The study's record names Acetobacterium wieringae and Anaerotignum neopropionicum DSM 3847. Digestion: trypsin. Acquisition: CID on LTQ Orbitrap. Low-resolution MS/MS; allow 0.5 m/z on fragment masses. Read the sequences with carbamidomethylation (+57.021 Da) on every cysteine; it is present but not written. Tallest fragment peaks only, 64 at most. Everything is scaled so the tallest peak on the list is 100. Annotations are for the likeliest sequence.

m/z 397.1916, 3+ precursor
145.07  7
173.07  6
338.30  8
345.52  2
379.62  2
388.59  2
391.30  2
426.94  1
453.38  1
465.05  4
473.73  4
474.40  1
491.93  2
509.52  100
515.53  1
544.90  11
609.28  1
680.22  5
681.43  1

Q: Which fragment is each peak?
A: 338.30 is y2 +YR; 473.73 is y7(2+); 509.52 is y8(2+) +A; 544.90 is y9(2+) +A; 173.07 is b2 +TA; 465.05 is y7-H2O(2+); 145.07 is a2; 391.30 is precursor-H2O(3+)

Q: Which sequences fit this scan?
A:
* TAAQEVHDYR 99%